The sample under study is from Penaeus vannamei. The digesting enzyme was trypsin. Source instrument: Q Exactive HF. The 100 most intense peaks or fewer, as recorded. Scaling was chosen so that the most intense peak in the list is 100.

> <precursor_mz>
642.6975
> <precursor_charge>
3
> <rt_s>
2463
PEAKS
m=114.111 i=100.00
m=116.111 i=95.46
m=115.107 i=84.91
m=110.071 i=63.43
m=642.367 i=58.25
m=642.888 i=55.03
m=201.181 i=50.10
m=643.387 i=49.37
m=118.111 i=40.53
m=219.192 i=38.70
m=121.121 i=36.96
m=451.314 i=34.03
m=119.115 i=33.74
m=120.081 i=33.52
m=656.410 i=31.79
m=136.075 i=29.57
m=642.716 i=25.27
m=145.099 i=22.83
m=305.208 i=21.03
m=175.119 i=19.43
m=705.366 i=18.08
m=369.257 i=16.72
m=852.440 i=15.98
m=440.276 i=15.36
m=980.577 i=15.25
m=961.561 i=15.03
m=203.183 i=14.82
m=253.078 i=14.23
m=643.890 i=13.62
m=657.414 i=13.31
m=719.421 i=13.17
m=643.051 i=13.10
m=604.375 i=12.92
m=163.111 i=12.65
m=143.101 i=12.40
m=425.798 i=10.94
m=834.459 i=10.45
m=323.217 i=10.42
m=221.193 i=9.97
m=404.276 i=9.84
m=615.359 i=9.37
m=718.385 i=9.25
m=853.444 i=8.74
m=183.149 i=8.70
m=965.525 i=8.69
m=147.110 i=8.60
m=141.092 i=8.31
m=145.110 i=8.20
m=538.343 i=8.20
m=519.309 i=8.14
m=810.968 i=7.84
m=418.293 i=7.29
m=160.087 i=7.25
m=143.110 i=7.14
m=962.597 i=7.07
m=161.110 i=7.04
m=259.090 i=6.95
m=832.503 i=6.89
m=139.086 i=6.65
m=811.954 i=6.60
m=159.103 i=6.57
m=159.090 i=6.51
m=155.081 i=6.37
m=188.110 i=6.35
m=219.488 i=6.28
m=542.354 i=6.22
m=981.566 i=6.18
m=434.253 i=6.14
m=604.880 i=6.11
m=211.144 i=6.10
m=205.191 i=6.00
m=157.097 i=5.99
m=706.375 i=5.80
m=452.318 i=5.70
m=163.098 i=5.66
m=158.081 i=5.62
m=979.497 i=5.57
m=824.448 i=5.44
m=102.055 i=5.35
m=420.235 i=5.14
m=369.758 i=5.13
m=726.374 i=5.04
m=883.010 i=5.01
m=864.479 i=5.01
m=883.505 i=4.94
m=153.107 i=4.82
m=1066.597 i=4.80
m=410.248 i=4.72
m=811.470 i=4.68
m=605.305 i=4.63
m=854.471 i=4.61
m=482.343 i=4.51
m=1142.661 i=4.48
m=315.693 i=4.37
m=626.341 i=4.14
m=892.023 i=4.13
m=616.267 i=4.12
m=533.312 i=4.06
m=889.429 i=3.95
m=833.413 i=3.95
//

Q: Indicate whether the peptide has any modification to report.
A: Yes. To report: an iTRAQ 8-plex tag on the N-terminus.

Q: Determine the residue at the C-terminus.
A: It is arginine (R).

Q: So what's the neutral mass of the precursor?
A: It comes to 1925.071 Da, via (m/z − 1.00728) × 3.

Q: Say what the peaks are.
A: 175.119 is y1+, 656.410 is y6+, 961.561 is y9+, 404.276 is b1+, 519.309 is b2+, 705.366 is b4+, 852.440 is b5+, 965.525 is b6+, 824.448 is a5+, 102.055 is immonium E, 110.071 is immonium H, 114.111 is reporter ion, 115.107 is reporter ion, 116.111 is reporter ion, 118.111 is reporter ion, 119.115 is reporter ion, 121.121 is reporter ion, 657.414 is y6+ iso1, 706.375 is b4+ iso1, 853.444 is b5+ iso1

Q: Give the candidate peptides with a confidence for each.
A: [iTRAQ8plex]-VDGEFLPAHPATLVR
Chance of being right: 0.99